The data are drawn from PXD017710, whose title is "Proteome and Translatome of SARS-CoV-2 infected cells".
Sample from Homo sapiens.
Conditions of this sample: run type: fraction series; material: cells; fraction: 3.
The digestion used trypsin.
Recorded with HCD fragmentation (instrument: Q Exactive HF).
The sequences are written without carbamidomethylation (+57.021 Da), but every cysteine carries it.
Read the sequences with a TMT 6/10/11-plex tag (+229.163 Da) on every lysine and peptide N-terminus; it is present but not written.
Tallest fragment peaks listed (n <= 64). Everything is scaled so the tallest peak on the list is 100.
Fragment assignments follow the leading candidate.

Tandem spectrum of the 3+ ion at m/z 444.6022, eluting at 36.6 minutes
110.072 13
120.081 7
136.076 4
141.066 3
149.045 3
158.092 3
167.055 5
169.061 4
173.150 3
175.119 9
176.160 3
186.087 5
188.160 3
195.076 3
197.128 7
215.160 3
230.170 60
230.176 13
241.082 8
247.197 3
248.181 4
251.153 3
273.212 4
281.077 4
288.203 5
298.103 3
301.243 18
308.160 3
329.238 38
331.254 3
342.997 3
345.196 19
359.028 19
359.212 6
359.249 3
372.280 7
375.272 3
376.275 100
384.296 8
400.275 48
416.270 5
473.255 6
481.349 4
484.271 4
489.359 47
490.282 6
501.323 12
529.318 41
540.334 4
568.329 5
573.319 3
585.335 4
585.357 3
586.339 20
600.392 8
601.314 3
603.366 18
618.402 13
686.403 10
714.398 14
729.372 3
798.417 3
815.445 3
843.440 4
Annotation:
ion	m/z
y1	376.275
whole tag	230.170
b2	400.275
y2	489.359
b3	529.318
b1	329.238
b4	586.339
a1	301.243
b5	714.398
y3	618.402
a3	501.323
a5	686.403
y3-H2O	600.392
a2	372.280
int(GQ)	186.087
b4-H2O	568.329
b6	843.440
int(GQ-CO)	158.092
a6	815.445
y1-NH3	359.249
Best candidate: VAEGQELK
Confidence in the match: secure, 99%
Molecular formula: C53[13C]8H104N12[15N]2O18
Bonds covered: 7 of 7
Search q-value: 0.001
From protein: Delta(14)-sterol reductase TM7SF2 (TM7SF2, O76062)
Species: Homo sapiens
Order not fixed by the main ion series: none